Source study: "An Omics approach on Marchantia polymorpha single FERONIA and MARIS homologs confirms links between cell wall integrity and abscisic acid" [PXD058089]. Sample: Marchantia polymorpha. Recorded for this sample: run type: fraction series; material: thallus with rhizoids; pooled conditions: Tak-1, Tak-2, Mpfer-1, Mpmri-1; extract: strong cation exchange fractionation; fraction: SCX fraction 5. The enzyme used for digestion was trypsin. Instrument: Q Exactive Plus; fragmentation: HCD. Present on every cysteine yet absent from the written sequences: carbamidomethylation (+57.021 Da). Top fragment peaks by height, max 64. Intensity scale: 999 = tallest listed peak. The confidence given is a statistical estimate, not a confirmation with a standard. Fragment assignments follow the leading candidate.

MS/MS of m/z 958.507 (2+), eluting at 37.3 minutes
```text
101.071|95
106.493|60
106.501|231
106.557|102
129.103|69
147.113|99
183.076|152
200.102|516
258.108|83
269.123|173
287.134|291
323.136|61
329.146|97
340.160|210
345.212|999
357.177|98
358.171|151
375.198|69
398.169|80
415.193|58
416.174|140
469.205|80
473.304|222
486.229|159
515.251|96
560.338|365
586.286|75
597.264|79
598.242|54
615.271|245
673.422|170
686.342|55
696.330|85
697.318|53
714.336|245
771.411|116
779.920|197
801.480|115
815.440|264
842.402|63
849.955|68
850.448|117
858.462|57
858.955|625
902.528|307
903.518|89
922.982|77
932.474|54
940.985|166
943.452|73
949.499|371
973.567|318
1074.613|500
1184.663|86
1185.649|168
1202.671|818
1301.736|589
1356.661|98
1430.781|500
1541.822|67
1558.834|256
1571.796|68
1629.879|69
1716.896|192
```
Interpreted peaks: 345.212 is y3+ | 1202.671 is y11+ | 858.955 is y16++ | 1301.736 is y12+ | 200.102 is b2+ | 1430.781 is y13+ | 1074.613 is y10+ | 949.499 is prec-H2O++ | 560.338 is y5+ | 973.567 is y9+ | 902.528 is y8+ | 287.134 is b3+ | 815.440 is y15++ | 1558.834 is y14+ | 714.336 is b7+ | 615.271 is b6+ | 473.304 is y4+ | 340.160 is b4-H2O+ | 779.920 is y14++ | 1716.896 is y16+ | 269.123 is b3-H2O+ | 673.422 is y6+ | 1185.649 is y11-NH3+ | 486.229 is b5+ | 183.076 is b2-NH3+ | 358.171 is b4+ | 416.174 is internal SAQE | 850.448 is y16-NH3++ | 771.411 is y14-NH3++ | 801.480 is y7+ | 147.113 is y1+ | 1356.661 is b13+ | 357.177 is internal QEV | 329.146 is internal AQE | 101.071 is imm Q | 1184.663 is y11-H2O+ | 696.330 is b7-H2O+ | 258.108 is internal QE | 469.205 is b5-NH3+ | 597.264 is b6-H2O+ | 922.982 is y17++ | 943.452 is b9+ | 129.103 is y1-H2O+ | 1629.879 is y15+ | 1571.796 is b15+ | 849.955 is y16-H2O++ | 1541.822 is y14-NH3+ | 842.402 is b8+ | 415.193 is internal QSAQ | 686.342 is a7+ | 598.242 is b6-NH3+ | 697.318 is b7-NH3+
Matches:
1) AQSAQEVQTATQISKPTK [0.99]
Modifications: none
Elemental formula: C80H138N24O30
Matched intensity: 91%
Bond coverage: 16 of 17
Taxon: Marchantia polymorpha
Observed mass: 1914.999 Da